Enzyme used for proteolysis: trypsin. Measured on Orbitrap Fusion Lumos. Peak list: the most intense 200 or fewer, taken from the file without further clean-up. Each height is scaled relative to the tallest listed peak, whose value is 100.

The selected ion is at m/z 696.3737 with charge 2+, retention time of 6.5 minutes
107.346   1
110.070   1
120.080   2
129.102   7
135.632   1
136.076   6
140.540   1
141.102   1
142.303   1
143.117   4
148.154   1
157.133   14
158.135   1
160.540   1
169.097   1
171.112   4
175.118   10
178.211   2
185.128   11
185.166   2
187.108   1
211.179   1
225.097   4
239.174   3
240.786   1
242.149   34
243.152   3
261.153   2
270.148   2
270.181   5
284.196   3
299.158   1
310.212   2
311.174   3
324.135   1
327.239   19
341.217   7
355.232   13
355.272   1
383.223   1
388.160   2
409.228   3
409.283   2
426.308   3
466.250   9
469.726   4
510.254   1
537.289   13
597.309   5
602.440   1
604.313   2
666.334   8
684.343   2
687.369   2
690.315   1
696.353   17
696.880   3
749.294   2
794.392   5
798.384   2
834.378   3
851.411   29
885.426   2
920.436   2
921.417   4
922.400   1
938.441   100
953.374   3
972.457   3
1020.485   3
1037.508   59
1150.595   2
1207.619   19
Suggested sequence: ALGLVSGQEAGPHR - 99%
Calculated mass: 1390.7317 Da
Bonds covered: 11 of 13
Measured neutral mass: 1390.733 Da
Matched peaks: 110.07 imm H; 143.12 internal LG-CO; 157.13 a2; 158.14 a2 isotope; 169.10 internal VS-H2O; 171.11 internal LG; 175.12 y1; 185.13 b2; 187.11 internal VS; 242.15 b3; 243.15 b3 isotope; 270.18 internal GLV; 284.20 internal LGL; 327.24 a4; 355.23 b4; 409.23 y3; 466.25 y4; 469.73 y9^2; 510.25 y10-H2O^2; 537.29 y5; 604.31 y12^2; 666.33 y6; 687.37 precursor-H2O^2; 794.39 y7; 834.38 y8-NH3; 851.41 y8; 920.44 y9-H2O; 921.42 y9-NH3; 938.44 y9; 1020.49 y10-NH3; 1037.51 y10; 1150.60 y11; 1207.62 y12